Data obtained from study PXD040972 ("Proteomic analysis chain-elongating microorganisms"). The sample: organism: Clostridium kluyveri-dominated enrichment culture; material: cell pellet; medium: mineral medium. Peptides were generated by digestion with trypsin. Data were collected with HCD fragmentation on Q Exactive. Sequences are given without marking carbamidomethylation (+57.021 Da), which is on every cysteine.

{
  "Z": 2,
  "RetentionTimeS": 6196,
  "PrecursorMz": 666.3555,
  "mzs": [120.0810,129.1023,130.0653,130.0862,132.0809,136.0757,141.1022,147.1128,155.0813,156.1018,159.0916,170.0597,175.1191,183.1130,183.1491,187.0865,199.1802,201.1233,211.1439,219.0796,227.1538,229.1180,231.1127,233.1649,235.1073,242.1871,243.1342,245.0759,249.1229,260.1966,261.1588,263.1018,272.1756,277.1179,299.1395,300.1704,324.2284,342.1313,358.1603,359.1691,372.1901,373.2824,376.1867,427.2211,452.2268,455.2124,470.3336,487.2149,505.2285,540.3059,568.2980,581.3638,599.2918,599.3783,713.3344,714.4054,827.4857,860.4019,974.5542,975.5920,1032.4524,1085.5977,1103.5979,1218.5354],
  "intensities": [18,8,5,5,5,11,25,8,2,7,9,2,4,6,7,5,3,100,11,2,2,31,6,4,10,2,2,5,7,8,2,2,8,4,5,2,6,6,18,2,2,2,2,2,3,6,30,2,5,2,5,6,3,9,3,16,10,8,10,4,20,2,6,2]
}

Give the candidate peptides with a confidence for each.
DIEFIDEPIIK
Estimated confidence: firm

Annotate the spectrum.
147.11,y_1 +K
260.20,y_2 +I
373.28,y_3 +I
470.33,y_4 +P
599.38,y_5 +E
714.41,y_6 +D
827.49,y_7 +I
974.55,y_8 +F
1103.60,y_9 +E
229.12,b_2 +DI
358.16,b_3 +E
505.23,b_4 +F
129.10,y_1-H2O
130.09,y_1-NH3
242.19,y_2-H2O
581.36,y_5-H2O
487.21,b_4-H2O
201.12,a_2
183.15,int(PI-CO)
211.14,int(PI)
233.16,int(FI-CO)
243.13,int(IE)
245.08,int(DE)
249.12,int(EF-CO)
261.16,int(FI)
277.12,int(EF)
324.23,int(PII)
342.13,int(DEP)
376.19,int(FID)
455.21,int(IDEP)
120.08,imm(F)

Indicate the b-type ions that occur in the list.
b2, b3 and b4.

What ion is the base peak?
The peak at m/z 201.1233 comes from a_2, that is, the first 2 residues (DI), charge 1+, minus CO.